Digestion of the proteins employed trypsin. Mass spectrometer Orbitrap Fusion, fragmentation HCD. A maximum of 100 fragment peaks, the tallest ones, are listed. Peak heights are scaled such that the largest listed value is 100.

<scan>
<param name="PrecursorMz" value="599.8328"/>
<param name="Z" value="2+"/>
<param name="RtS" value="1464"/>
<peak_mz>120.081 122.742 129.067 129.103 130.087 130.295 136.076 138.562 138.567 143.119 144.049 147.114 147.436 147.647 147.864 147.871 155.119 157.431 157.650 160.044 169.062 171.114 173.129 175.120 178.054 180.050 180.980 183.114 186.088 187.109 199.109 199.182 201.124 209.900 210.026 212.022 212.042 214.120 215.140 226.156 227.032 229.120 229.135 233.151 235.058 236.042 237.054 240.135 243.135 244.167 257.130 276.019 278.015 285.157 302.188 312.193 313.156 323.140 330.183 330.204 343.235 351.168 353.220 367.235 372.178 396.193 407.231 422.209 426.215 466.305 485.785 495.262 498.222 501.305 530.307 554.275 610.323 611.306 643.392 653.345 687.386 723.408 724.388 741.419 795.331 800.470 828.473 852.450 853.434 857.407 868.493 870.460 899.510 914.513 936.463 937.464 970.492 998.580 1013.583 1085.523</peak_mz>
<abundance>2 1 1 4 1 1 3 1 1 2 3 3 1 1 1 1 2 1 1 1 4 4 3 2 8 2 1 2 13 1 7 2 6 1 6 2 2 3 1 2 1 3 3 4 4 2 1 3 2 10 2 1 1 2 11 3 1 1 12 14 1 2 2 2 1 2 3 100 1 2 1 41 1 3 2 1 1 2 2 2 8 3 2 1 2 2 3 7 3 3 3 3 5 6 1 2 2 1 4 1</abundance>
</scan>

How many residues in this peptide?
The peptide has 11 residues.

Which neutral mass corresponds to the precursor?
Applying (m/z − 1.00728) × 2 yields 1197.651 Da.

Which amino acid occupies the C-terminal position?
Residue: lysine (K).

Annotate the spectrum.
- 129.10: y1-H2O
- 130.09: y1-NH3
- 147.11: y1
- 169.06: b2-NH3
- 186.09: b2
- 226.16: y2-H2O
- 244.17: y2
- 285.16: b3
- 343.24: y3
- 495.26: b5-NH3
- 501.31: y5
- 687.39: y6
- 800.47: y7
- 914.51: y8
- 1013.58: y9

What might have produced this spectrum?
GQVNIWGTVPK [very strong, 99%]